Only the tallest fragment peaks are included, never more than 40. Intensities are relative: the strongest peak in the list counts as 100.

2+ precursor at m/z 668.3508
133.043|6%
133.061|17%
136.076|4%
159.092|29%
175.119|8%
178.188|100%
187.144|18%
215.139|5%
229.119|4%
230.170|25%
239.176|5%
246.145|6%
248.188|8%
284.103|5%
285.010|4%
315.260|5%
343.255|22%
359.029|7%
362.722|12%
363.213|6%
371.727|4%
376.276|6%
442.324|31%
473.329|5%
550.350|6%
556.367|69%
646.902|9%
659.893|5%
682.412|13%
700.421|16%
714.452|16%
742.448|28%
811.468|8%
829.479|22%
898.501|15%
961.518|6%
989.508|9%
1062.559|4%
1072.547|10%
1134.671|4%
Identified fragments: 556.367 = b3; 442.324 = b2; 159.092 = imm W; 742.448 = b4; 230.170 = whole tag; 829.479 = b5; 343.255 = b1; 187.144 = int(TL-CO); 133.061 = y1; 714.452 = a4; 1072.547 = b7-H2O; 989.508 = b6; 811.468 = b5-H2O; 961.518 = a6; 246.145 = y2; 133.043 = imm C(cam); 315.260 = a1; 215.139 = int(TL); 229.119 = y2-NH3
Suggested sequence: (tmt)-LVNWSC(cam)TLN [0.99]
Mods: a TMT 6/10/11-plex tag on the N-terminus and carbamidomethylation on C6; Error: +1.1 ppm; Intensity explained: 58%; From protein: Valine--tRNA ligase (VARS1, P26640); Location: 474-482; Taxon: Homo sapiens; Neutral mass: 1334.687 Da; Residues whose order the peaks leave open: none

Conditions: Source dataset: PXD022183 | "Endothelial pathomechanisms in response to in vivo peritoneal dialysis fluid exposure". Organism: Homo sapiens. Proteins were cut into peptides with trypsin. MS instrument: Q Exactive | fragmentation: HCD.